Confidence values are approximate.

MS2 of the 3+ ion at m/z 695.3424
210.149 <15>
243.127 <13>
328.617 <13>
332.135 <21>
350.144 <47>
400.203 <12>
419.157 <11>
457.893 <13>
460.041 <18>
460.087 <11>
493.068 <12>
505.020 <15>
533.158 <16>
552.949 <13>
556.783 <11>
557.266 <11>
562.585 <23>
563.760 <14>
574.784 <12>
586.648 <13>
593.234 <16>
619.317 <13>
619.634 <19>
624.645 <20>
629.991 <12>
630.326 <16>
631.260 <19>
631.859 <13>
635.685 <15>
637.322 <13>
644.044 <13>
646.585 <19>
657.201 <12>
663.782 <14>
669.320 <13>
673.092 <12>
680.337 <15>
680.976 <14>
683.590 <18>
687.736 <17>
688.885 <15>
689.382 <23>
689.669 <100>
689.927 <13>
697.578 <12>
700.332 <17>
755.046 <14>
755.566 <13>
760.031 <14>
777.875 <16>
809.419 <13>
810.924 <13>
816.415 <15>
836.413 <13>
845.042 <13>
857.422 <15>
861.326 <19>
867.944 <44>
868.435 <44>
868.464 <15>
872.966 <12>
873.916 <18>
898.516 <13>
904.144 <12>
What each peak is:
mz,ion
688.885,y11++
810.924,y13++
867.944,y14++
350.144,b3
593.234,b5
332.135,b3-H2O
689.669,precursor-NH3+++
689.382,y11++ isotope
First choice: [-17.0265]-QTHNEDVLEYKRRNGLE, probability 90%
Mods: cyclisation to pyroglutamate on the N-terminus; Formula: C88H138N28O31; Monoisotopic mass: 2083.0083 Da; Mass error: -1.4 ppm; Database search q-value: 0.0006; Protein's organism: Mus musculus; Precursor neutral mass: 2083.005 Da; Order not fixed by the main ion series: Q1-H3, V7-E17

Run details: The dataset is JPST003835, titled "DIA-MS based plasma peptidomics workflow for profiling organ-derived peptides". Sample organism: Mus musculus. No protease was used to prepare these peptides. Recorded on timsTOF HT.